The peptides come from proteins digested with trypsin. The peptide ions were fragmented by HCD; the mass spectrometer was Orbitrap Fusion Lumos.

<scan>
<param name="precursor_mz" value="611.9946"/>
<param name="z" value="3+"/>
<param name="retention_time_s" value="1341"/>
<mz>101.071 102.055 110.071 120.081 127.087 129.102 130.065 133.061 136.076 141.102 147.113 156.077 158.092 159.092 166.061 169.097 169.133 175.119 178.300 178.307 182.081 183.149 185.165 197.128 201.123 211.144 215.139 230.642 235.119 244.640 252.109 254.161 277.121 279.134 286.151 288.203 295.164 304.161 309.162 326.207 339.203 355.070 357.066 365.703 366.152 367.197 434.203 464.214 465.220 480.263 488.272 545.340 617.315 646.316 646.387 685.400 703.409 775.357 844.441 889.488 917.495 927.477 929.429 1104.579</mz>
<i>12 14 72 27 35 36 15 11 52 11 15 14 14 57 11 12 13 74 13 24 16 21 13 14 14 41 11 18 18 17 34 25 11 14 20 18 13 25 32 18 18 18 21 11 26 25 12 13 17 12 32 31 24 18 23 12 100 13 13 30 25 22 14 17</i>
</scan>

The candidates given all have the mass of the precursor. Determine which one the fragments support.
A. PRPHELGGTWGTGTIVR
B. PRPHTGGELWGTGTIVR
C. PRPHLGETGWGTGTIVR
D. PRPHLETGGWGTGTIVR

Answer: A
Matched b and y ions stand at 13 for A, 9 for B, 9 for C and 11 for D.

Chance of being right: 99%
Fragment assignments: 102.055: imm E, 110.071: imm H, 158.092: y1-NH3, 159.092: imm W, 175.119: y1, 197.128: int. TI-H2O, 215.139: int. TI, 235.119: int. PH, 244.640: b4²⁺, 254.161: b2, 309.162: b5²⁺, 365.703: b6²⁺, 488.272: b4, 545.340: y5, 617.315: b5, 646.387: y6, 685.400: y7-H2O, 703.409: y7, 844.441: b8, 889.488: y8, 917.495: precursor²⁺, 927.477: b9-H2O, 1104.579: y11